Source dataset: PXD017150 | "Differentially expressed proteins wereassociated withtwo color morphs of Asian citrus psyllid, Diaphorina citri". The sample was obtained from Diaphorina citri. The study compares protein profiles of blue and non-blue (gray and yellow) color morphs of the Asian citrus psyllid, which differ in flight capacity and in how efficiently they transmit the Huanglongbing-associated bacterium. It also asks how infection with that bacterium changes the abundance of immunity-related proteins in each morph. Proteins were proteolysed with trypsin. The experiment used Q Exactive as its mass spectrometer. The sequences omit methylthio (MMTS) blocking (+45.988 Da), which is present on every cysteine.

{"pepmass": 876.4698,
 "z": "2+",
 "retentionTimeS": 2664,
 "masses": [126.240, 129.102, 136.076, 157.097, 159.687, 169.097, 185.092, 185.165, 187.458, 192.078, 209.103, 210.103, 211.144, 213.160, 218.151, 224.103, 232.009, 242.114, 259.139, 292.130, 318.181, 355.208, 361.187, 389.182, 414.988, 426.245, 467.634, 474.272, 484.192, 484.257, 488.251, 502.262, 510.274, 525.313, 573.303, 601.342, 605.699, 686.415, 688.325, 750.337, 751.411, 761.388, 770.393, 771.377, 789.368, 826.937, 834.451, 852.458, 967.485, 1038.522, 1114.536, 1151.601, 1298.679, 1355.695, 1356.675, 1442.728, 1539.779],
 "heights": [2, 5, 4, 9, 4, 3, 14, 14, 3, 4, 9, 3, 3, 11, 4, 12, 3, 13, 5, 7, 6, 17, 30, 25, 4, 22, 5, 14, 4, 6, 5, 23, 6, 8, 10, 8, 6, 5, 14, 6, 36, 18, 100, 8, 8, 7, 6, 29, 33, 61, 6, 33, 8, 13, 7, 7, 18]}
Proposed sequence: VLPSGFLADTPEVAHAK
Conf.: 0.99
Runners-up: -
Formula: C80H126N20O24 | Backbone bonds with an ion: 14 of 16 | Precursor neutral mass: 1750.925 Da | Order not fixed by the main ion series: P11-E12, A16-K17
Labelled peaks: 129.10 = y1-H2O, 157.10 = internal PS-CO, 185.09 = internal PS, 185.17 = a2, 209.10 = internal AH, 211.14 = internal LP, 213.16 = b2, 218.15 = y2, 224.10 = internal PSG-H2O, 242.11 = internal PSG, 292.13 = internal SGF, 318.18 = internal GFL, 355.21 = y3, 389.18 = internal PSGF, 426.25 = y4, 502.26 = internal PSGFL, 525.31 = y5, 573.30 = internal PSGFLA, 751.41 = y7, 761.39 = y15-H2O^2, 770.39 = y15^2, 826.94 = y16^2, 834.45 = y8-H2O, 852.46 = y8, 967.49 = y9, 1038.52 = y10, 1151.60 = y11, 1298.68 = y12, 1355.70 = y13, 1442.73 = y14, 1539.78 = y15